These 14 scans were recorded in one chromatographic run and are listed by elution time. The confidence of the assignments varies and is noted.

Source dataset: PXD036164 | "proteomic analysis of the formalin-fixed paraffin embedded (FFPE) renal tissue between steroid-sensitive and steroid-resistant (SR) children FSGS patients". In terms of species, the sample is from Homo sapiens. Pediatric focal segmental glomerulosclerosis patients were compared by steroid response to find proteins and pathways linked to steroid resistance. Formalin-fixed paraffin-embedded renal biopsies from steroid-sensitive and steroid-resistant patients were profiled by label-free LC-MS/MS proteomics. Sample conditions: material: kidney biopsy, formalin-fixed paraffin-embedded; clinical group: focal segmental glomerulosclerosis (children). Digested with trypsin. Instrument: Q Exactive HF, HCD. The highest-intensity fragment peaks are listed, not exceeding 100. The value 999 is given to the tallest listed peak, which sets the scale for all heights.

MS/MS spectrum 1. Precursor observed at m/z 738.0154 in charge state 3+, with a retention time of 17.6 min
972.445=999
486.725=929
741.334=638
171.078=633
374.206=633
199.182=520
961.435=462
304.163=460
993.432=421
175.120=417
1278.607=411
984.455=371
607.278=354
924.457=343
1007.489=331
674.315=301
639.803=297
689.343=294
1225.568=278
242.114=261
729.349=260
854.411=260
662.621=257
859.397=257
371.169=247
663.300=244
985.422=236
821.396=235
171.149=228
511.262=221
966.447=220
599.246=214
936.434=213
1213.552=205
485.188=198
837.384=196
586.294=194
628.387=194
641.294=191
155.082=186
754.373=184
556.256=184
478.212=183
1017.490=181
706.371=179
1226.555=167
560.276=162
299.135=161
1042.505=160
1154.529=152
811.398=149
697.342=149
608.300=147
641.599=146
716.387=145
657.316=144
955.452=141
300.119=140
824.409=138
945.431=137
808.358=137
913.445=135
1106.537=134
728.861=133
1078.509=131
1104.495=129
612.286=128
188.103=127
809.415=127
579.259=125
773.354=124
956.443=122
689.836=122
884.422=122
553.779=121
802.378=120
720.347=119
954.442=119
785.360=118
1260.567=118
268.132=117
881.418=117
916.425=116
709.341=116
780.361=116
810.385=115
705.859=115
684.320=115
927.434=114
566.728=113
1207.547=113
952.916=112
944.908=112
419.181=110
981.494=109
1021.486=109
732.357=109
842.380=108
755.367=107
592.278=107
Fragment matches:
ion	m/z
y1	175.12
y2	304.16
y4	556.26
y5	684.32
y6	741.33
y6²⁺	371.17
y7	854.41
y8	1017.49
y10	1260.57
y13²⁺	808.36
y16²⁺	944.91
y17²⁺	993.43
y17³⁺	662.62
y7-NH3	837.38
y17-CH4SO²⁺	961.44
a2	199.18
Proposed peptide: IIPGTDAHM[Oxidation]NEYIGQHDER
Conf.: very high
Order taken from the database: G4-D6, A7-M9, N10-E11, H16-D17

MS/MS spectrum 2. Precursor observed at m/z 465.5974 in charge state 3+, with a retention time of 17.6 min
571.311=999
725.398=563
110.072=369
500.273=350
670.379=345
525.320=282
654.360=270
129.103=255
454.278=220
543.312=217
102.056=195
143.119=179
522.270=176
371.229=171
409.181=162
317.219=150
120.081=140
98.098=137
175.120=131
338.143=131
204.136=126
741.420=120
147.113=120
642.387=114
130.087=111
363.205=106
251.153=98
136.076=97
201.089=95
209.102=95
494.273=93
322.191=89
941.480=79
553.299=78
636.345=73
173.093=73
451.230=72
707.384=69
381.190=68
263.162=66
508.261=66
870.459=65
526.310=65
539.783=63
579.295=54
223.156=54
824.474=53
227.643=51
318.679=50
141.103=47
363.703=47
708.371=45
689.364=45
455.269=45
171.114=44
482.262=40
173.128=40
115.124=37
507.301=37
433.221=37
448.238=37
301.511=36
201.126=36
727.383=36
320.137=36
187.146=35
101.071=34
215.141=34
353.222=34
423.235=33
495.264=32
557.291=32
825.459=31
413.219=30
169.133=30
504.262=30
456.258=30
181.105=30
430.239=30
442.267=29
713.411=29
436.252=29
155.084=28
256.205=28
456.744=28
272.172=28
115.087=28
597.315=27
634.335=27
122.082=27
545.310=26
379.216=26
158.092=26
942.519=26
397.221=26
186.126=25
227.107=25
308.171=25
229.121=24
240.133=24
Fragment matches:
ion	m/z
y1	147.11
y2	204.14
y3	317.22
y4	454.28
y4²⁺	227.64
y5	525.32
y5²⁺	263.16
y6	654.36
y7	725.40
y7²⁺	363.21
y8	824.47
b2	256.21
b3	371.23
b4	500.27
b5	571.31
b6	670.38
b7	741.42
b8	870.46
b10²⁺	539.78
y1-H2O	129.10
y1-NH3	130.09
y2-H2O	186.13
y6-H2O	636.35
y6-H2O²⁺	318.68
y7-H2O	707.38
y7-NH3	708.37
y10-NH3²⁺	504.26
b3-H2O	353.22
b4-H2O	482.26
b5-H2O	553.30
a1	115.12
a5	543.31
a6	642.39
int. AV-CO	143.12
int. AV	171.11
int. EA-CO	173.09
int. EA	201.09
int. LD-CO	201.13
int. AH	209.10
int. HL-CO	223.16
int. LD	229.12
int. HL	251.15
int. HLG	308.17
int. AHL	322.19
int. AEAH	409.18
int. EAHL	451.23
imm E	102.06
imm H	110.07
Proposed peptide: K[Methyl]LDEAVAEAHLGK
Conf.: high
Order taken from the database: K1-L2

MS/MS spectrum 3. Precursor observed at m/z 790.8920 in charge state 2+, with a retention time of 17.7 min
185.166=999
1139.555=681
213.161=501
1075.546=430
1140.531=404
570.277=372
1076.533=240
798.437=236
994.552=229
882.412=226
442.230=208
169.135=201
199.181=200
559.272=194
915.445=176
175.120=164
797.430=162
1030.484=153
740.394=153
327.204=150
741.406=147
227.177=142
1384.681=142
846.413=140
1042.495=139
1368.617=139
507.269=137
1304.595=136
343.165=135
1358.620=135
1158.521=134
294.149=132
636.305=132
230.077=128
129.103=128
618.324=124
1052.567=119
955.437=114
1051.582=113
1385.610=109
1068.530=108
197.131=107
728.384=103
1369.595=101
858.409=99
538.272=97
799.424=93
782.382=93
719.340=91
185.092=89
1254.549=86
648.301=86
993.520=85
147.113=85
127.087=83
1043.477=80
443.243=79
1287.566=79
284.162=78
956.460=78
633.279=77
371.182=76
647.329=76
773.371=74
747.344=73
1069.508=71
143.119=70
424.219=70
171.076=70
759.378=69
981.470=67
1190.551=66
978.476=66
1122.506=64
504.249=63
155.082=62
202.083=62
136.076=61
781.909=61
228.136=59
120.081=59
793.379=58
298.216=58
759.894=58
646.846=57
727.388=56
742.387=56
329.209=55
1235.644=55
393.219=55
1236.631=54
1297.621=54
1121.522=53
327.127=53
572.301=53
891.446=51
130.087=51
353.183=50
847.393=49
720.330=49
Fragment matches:
ion	m/z
y1	147.11
y2	294.15
y3	393.22
y4	507.27
y5	636.31
y8	1042.50
y9	1139.56
y9²⁺	570.28
y11	1368.62
b2	213.16
b3	327.20
b4	442.23
y1-H2O	129.10
y1-NH3	130.09
y9-CH4SO	1075.55
y9-H2O	1121.52
y9-NH3	1122.51
b4-H2O	424.22
a2	185.17
parent-NH3²⁺	782.38
int. IND	343.17
int. PSYK[Formyl]	504.25
imm Y	136.08
Proposed peptide: VINDPSYK[Formyl]ENVM[Oxidation]K
Conf.: high
Order taken from the database: V1-I2, S6-K8

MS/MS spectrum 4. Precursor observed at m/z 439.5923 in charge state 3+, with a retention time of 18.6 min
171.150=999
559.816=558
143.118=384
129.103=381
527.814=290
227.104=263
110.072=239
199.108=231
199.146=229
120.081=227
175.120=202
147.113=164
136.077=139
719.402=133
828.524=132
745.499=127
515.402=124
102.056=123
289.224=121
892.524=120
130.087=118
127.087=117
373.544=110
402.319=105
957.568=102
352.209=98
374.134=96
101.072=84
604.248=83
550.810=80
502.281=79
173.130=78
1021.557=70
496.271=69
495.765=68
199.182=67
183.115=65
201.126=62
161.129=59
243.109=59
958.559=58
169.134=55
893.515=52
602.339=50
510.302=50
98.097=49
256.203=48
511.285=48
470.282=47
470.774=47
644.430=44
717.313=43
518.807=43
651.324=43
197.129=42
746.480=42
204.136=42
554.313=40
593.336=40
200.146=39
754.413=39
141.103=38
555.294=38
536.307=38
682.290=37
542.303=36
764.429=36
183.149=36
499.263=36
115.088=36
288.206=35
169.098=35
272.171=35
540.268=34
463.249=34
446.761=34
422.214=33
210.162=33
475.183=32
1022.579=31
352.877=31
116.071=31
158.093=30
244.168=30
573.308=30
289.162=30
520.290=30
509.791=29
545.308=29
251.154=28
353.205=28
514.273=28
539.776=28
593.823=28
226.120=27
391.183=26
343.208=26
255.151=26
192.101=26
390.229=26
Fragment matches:
ion	m/z
y1	147.11
y2	289.22
y5	644.43
y7	892.52
y7²⁺	446.76
y8	1021.56
y8²⁺	511.29
y9²⁺	559.82
y9³⁺	373.54
b2	199.15
y1-H2O	129.10
y1-NH3	130.09
y7-CH4SO	828.52
y8-CH4SO	957.57
y8-H2O²⁺	502.28
y9-CH4SO²⁺	527.81
y9-H2O²⁺	550.81
a2	171.15
int. PEM[Oxidation]TEI	717.31
imm E	102.06
Proposed peptide: VVPEM[Oxidation]TEILK[Methyl]K
Conf.: high
Order taken from the database: M5-T6, E7-L9

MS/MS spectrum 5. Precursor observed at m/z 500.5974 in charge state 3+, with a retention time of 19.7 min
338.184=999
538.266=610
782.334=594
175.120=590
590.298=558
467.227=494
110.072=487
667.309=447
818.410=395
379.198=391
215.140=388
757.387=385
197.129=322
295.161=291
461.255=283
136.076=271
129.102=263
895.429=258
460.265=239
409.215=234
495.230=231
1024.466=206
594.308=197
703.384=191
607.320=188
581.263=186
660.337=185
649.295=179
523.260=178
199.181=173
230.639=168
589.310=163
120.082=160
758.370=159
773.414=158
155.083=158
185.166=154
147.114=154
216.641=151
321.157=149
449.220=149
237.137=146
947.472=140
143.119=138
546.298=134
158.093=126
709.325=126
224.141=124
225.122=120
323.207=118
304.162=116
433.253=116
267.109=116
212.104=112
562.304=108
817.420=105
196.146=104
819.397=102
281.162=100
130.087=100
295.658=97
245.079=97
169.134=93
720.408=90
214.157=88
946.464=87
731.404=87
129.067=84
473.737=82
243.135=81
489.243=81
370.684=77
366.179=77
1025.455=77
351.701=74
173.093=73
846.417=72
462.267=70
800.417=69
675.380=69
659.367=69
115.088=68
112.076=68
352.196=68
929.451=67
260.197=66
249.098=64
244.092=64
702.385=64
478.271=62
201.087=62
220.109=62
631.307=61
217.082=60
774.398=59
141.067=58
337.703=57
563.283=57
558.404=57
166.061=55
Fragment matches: -
Proposed peptide: no confident match

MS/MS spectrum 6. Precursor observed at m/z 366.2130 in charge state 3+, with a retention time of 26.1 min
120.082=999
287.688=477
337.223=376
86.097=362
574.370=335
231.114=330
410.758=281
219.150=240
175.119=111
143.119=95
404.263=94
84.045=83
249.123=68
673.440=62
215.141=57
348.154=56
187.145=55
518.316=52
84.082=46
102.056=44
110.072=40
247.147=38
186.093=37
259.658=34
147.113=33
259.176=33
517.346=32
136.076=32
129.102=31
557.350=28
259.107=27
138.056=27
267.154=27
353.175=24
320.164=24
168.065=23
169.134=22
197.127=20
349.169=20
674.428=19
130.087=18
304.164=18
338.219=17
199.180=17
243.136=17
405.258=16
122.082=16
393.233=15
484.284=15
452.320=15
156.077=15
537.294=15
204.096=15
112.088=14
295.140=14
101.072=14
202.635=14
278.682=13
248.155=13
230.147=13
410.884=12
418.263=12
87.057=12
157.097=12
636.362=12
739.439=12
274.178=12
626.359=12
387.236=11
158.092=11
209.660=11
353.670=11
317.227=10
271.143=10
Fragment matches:
ion	m/z
y1	175.12
y2	317.23
y3	404.26
y3²⁺	202.64
y4	517.35
y4²⁺	259.18
y5	574.37
y5²⁺	287.69
y6	673.44
y6²⁺	337.22
y7²⁺	410.76
y8²⁺	484.28
y1-NH3	158.09
y3-NH3	387.24
y5-NH3	557.35
y5-H2O²⁺	278.68
b2-H2O	259.11
a1	102.06
a2	249.12
int. VG-CO	129.10
int. VG	157.10
int. FV-CO	219.15
int. FV	247.15
int. FVG	304.16
imm E-H2O	84.05
imm L/I	86.10
imm R-NH3	112.09
imm F	120.08
Proposed peptide: EFFVGLSK[Methyl]R
Conf.: high
Order taken from the database: none

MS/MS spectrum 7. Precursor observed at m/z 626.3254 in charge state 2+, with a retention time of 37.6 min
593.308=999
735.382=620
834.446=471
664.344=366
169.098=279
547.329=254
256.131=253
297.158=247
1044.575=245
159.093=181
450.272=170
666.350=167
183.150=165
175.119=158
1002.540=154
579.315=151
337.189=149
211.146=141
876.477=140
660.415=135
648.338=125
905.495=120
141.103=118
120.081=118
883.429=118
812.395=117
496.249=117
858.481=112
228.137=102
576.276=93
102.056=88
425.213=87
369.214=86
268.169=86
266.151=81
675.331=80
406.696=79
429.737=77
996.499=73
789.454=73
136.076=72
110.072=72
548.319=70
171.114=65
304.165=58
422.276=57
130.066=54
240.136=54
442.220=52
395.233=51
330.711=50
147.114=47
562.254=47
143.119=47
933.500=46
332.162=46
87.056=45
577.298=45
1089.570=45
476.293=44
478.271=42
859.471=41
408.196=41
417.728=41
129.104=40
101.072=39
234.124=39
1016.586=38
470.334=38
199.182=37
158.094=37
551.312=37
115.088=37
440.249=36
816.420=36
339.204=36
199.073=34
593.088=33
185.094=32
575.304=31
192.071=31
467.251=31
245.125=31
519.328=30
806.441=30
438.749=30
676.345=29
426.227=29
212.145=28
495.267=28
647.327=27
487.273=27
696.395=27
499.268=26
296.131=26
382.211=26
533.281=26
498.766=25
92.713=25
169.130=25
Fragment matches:
ion	m/z
y1	175.12
y2	304.17
y4	562.25
y5	675.33
y6	812.40
y6²⁺	406.70
y7	883.43
y7²⁺	442.22
y8	996.50
y8²⁺	498.77
b3	256.13
b4	369.21
b5	440.25
b6	577.30
y1-NH3	158.09
a3	228.14
imm E	102.06
imm H	110.07
y8²⁺ iso1	499.27
Proposed peptide: [Formyl]-AGVLAHLEEER
Conf.: very low

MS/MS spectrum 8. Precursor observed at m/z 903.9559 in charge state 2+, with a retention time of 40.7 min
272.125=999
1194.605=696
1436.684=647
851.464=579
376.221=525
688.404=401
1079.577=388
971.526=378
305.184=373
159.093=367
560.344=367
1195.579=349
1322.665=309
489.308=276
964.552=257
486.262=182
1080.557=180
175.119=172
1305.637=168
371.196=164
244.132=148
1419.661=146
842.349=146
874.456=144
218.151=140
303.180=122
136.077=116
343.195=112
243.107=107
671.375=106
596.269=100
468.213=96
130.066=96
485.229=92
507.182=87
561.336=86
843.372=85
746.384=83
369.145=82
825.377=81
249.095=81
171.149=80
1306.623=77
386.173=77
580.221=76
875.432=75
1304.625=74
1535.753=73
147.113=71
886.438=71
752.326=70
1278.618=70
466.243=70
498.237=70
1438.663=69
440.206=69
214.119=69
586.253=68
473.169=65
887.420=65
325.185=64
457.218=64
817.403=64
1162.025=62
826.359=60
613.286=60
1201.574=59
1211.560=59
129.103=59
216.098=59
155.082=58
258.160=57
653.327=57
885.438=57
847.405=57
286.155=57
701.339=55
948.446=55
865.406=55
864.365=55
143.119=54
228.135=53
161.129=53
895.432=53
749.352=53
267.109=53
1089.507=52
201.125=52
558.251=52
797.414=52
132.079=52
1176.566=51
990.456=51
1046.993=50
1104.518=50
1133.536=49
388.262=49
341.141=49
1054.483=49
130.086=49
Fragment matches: -
Proposed peptide: unidentified

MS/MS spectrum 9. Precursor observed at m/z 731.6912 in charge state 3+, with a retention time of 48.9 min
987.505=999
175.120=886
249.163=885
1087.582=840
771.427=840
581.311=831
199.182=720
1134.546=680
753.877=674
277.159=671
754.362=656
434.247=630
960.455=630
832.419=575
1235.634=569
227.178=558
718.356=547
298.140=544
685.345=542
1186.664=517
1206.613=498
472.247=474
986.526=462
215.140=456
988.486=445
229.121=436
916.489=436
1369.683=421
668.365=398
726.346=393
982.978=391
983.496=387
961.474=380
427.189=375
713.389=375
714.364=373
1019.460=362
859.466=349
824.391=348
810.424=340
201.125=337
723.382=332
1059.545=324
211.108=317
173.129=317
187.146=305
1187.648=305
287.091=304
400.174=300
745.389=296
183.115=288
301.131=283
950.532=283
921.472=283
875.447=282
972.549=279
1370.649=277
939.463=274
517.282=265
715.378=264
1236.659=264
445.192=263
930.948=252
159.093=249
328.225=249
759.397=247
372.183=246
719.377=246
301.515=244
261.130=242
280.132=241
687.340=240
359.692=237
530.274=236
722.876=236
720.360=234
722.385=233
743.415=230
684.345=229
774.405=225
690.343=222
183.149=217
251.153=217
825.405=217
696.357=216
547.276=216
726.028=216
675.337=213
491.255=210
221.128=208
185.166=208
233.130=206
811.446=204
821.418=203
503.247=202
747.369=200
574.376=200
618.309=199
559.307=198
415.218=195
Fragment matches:
ion	m/z
y1	175.12
y4	434.25
y5	581.31
y6²⁺	359.69
y7	832.42
y9	1059.55
y9²⁺	530.27
y10	1206.61
y11	1369.68
y11²⁺	685.35
y12²⁺	753.88
y13²⁺	810.42
y15²⁺	939.46
y16²⁺	982.98
b2	229.12
b4	445.19
b6	687.34
b7	824.39
b9	1134.55
b15²⁺	930.95
b2-H2O	211.11
b3-H2O	298.14
b4-H2O	427.19
a2	201.13
parent-NH3³⁺	726.03
int. EEL	372.18
int. HYFV	547.28
Proposed peptide: [Formyl]-VTSEELHYFVQNHFTSAR
Conf.: high
Order taken from the database: V1-T2, V10-Q11, S16-A17

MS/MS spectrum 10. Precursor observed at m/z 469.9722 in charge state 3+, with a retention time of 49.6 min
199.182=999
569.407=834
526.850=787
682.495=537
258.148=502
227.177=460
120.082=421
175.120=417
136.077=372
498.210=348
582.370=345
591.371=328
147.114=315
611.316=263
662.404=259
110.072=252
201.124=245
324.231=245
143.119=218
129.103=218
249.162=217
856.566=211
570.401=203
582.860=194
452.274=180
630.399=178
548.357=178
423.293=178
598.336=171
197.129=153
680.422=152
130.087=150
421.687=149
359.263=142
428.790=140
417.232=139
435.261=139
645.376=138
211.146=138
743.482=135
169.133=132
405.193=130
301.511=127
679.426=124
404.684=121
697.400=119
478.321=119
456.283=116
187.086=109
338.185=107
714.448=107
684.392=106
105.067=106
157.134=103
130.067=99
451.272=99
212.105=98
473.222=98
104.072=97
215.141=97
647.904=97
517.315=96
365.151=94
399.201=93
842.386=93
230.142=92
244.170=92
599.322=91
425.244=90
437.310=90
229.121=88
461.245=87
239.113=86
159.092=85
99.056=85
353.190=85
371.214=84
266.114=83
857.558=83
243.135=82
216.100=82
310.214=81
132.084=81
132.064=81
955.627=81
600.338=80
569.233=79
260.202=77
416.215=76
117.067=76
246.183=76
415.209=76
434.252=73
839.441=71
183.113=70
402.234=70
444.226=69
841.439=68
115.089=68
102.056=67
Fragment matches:
ion	m/z
y1	175.12
y4	517.32
y5	630.40
y6	743.48
y7	856.57
y7²⁺	428.79
y8	955.63
y8²⁺	478.32
y9²⁺	526.85
y10²⁺	591.37
y11²⁺	647.90
b2	227.18
y10-H2O²⁺	582.37
y10-NH3²⁺	582.86
b4-H2O	435.26
a2	199.18
int. PVL	310.21
int. LGK[Dimethyl]E	456.28
imm E	102.06
Proposed peptide: LLEPVLLLGK[Dimethyl]ER
Conf.: high
Order taken from the database: G9-E11

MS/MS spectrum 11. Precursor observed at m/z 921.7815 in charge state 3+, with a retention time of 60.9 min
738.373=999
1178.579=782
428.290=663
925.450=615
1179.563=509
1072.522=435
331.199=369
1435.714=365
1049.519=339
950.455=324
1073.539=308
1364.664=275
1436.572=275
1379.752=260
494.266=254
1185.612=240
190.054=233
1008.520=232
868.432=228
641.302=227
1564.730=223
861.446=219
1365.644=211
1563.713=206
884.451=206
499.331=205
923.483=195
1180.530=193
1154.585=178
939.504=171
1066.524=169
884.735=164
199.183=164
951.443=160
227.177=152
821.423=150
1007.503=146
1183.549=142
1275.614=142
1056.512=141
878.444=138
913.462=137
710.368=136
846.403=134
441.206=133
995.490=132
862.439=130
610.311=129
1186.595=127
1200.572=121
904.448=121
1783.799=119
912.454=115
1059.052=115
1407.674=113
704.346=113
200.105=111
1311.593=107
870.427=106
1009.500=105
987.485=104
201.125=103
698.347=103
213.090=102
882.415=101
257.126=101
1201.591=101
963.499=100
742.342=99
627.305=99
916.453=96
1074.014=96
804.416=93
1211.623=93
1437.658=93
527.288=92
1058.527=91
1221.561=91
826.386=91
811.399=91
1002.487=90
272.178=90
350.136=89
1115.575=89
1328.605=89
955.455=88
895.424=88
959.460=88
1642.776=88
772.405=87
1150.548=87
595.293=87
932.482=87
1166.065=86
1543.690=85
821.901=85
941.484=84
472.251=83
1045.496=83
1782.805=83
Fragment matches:
ion	m/z
y3	331.20
y4	494.27
y5	641.30
y7	811.40
y8	868.43
y9	925.45
y10	1072.52
y11	1200.57
b5	610.31
b6	738.37
b8	950.46
b9	1049.52
b10	1178.58
b11	1364.66
b13	1563.71
b14²⁺	846.40
y9-CH4SO	861.45
y10-CH4SO	1008.52
y11-NH3	1183.55
y12-NH3	1311.59
b13 iso1	1564.73
Proposed peptide: GVRQ[Ammonia-loss]WQPDVEWAQQFGGAVM[Oxidation]YPSK
Conf.: low
Other contenders: GVRQWQ[Ammonia-loss]PDVEWAQQFGGAVM[Oxidation]YPSK - very low
Too few site-determining ions to place the modification firmly.

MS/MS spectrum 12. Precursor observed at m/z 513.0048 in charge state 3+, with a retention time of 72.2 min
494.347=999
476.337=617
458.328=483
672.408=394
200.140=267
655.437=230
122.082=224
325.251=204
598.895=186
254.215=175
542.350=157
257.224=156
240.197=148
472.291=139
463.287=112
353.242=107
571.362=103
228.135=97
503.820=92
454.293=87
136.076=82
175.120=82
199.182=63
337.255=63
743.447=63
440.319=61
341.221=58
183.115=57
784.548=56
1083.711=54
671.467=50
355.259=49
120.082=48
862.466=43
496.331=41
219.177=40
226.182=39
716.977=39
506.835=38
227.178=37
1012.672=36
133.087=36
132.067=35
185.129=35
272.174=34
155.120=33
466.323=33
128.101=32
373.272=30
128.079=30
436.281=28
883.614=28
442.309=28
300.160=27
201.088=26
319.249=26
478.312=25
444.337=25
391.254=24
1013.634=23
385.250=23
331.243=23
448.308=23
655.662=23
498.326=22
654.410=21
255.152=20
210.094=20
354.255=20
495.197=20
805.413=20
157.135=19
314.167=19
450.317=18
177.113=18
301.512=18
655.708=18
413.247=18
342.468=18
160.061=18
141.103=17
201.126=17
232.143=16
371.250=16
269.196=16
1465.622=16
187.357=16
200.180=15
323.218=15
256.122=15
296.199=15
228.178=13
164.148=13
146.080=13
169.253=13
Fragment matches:
ion	m/z
y1	175.12
y2	331.24
y3	444.34
y5	671.47
y6	784.55
y7	883.61
y7²⁺	442.31
y8	1012.67
y8²⁺	506.84
y9	1083.71
y9²⁺	542.35
y10²⁺	598.90
y11²⁺	655.44
b2	228.14
b3	341.22
y8-NH3²⁺	498.33
a2	200.14
Proposed peptide: NLLLAEVINIIK[Dimethyl]R
Conf.: high
Order taken from the database: N1-L2, N9-I10

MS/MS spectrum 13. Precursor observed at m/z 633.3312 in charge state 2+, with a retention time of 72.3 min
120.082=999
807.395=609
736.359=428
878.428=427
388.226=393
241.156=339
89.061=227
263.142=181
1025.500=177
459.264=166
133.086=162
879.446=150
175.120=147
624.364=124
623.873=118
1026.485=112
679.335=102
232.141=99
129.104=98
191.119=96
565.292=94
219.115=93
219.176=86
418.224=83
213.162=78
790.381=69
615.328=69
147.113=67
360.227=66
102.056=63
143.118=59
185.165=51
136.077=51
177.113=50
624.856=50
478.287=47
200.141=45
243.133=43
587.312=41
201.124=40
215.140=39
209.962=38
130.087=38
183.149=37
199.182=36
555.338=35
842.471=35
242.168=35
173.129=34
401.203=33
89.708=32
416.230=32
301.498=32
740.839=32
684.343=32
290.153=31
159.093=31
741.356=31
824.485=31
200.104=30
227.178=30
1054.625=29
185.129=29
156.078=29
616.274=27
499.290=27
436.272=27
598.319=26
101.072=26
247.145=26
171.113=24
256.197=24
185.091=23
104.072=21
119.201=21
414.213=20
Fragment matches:
ion	m/z
y1	175.12
y2	232.14
y3	418.22
y4	565.29
y5	679.34
y6	736.36
y7	807.40
y8	878.43
y9	1025.50
b2	241.16
b3	388.23
b4	459.26
b7-NH3	684.34
a2	213.16
a3	360.23
int. FA-CO	191.12
int. AAG	200.10
int. FA	219.12
int. VF	247.15
int. FAA	290.15
imm F	120.08
imm W	159.09
Proposed peptide: [Formyl]-IVFAAGNFWGR
Conf.: high
Order taken from the database: I1-V2

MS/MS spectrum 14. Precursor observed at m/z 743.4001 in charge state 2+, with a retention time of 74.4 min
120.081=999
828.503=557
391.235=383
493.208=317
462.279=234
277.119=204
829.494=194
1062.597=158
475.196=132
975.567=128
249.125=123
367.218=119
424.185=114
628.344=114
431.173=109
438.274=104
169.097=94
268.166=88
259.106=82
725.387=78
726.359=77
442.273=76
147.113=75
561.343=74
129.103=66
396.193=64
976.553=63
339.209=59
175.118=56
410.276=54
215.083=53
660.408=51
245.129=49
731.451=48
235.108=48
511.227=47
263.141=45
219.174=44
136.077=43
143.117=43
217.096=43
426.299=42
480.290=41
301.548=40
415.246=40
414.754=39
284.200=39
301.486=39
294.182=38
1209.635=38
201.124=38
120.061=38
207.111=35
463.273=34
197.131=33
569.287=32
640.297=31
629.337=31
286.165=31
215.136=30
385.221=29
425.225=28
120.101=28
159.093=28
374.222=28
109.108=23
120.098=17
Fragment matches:
ion	m/z
y1	147.11
y2	294.18
y3	391.24
y4	462.28
y5	561.34
y6	660.41
y7	731.45
y8	828.50
y8²⁺	414.75
y9	975.57
y10	1062.60
b2	277.12
b3	424.19
b4	511.23
y1-H2O	129.10
b2-H2O	259.11
b4-H2O	493.21
a2	249.13
a3	396.19
int. PA	169.10
int. FS-H2O	217.10
int. FS	235.11
int. FP	245.13
int. PAV	268.17
int. PAVVA	438.27
imm F	120.08
Proposed peptide: [Formyl]-TFFSFPAVVAPFK
Conf.: high
Order taken from the database: T1-F2